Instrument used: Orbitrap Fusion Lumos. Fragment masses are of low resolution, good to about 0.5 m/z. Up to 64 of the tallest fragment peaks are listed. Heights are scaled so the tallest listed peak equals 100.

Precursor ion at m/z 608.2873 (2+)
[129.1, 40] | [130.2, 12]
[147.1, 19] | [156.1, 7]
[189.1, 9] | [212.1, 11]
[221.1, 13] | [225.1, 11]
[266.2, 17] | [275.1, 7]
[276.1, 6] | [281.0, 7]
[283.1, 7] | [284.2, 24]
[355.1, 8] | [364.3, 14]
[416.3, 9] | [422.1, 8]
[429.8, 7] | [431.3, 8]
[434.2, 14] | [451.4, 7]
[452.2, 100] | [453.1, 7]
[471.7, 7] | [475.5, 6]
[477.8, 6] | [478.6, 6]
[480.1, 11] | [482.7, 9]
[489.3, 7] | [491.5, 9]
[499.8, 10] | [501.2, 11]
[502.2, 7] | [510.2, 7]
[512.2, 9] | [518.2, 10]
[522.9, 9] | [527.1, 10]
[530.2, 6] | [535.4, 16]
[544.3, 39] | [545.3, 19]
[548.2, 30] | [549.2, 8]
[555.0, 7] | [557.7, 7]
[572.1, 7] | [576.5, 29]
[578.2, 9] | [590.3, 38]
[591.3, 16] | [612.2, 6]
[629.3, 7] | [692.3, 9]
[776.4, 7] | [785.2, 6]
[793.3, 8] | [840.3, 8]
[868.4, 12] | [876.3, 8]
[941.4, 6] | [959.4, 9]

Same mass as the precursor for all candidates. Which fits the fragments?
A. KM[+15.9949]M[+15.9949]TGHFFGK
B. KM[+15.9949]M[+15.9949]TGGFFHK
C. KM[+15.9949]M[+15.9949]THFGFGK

Option B.

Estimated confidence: 0.99
Fragment ions:
147.1,y1
284.2,y2
431.3,y3
578.2,y4
692.3,y6
793.3,y7
544.3,y9++
785.2,b7
129.1,y1-H2O
266.2,y2-H2O
776.4,y7-NH3
535.4,b9++ or y9-H2O++